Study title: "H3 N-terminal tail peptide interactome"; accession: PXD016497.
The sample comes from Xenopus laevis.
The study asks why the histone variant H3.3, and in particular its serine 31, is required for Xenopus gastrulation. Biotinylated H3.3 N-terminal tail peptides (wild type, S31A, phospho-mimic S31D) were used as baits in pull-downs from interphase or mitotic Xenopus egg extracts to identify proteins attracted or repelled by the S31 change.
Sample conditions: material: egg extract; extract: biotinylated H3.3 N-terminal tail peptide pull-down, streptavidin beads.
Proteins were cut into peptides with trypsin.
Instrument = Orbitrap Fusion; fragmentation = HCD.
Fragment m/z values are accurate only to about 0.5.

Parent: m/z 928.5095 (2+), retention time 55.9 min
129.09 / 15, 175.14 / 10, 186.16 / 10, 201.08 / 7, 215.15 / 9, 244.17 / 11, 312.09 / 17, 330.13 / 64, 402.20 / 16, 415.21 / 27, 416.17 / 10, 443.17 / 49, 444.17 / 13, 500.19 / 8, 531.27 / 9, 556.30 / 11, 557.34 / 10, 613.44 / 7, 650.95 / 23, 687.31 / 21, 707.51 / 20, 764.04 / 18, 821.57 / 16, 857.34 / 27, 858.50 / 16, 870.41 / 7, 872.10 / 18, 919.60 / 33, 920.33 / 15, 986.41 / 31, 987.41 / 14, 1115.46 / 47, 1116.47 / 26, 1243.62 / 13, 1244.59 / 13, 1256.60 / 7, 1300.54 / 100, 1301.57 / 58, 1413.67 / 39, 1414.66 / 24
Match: ITDIIGKEEGLGVENLR (0.50) or LTDIIGKEEGIGVENLR (0.50)
Precursor neutral mass: 1855.004 Da
Fragment matches (best match): y(1) +R = 175.14 | y(3) +NL = 402.20 | y(4) +E = 531.27 | y(6) +GV = 687.31 | y(8) +GL = 857.34 | y(9) +E = 986.41 | y(10) +E = 1115.46 | y(11) +K = 1243.62 | y(12) +G = 1300.54 | y(12)^2 = 650.95 | y(13) +I = 1413.67 | y(13)^2 = 707.51 | y(14)^2 +I = 764.04 | y(15)^2 +D = 821.57 | y(16)^2 +T = 872.10 | b(2) +IT = 215.15 | b(3) +D = 330.13 | b(4) +I = 443.17 | b(5) +I = 556.30 | b(8) +GKE = 870.41 | b(9)^2 +E = 500.19 | b(3)-H2O = 312.09 | a(4) = 415.21 | parent-H2O^2 = 919.60 | b(4) M+1 = 444.17 | y(8) M+1 = 858.50 | y(9) M+1 = 987.41 | y(10) M+1 = 1116.47 | y(11) M+1 = 1244.59 | y(12) M+1 = 1301.57 | y(13) M+1 = 1414.66